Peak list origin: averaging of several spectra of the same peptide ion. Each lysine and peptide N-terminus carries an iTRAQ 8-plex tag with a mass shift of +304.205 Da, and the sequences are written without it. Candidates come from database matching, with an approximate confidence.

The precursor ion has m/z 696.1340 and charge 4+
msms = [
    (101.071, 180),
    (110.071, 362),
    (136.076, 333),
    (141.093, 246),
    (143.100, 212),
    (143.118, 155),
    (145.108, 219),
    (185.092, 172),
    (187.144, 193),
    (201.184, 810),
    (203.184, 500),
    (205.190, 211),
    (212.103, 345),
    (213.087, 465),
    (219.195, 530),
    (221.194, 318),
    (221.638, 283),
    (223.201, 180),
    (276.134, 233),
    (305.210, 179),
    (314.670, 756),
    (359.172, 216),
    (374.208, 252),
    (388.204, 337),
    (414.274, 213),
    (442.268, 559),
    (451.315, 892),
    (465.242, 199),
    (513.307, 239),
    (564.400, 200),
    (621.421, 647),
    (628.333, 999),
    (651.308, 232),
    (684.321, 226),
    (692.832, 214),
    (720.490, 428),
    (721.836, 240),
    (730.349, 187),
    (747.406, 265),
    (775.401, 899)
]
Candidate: HADFPGSNNGTGLFQTIVGLK, probability 0.99
Mods: only the fixed ones | Formula: C111[13C]14H197N33[15N]2O36 | Cleavages seen: 11 of 20 | Protein's organism: Arabidopsis thaliana | Order not shown by the fragments: P5-G6, S7-G10, T11-G12, L13-I17
Ion assignments:
- y1, 451.315
- y2, 564.400
- y3, 621.421
- y4, 720.490
- b1, 442.268
- b1(2+), 221.638
- b2, 513.307
- b3, 628.333
- b3(2+), 314.670
- b4, 775.401
- b4(2+), 388.204
- b6(2+), 465.242
- b10(2+), 651.308
- b12(2+), 730.349
- b11-H2O(2+), 692.832
- b12-NH3(2+), 721.836
- a1, 414.274
- a4, 747.406
- int(FQ), 276.134
- imm(Q), 101.071
- imm(H), 110.071
- whole tag, 305.210

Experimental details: Sampled organism(s): Arabidopsis thaliana. Fragmentation by HCD.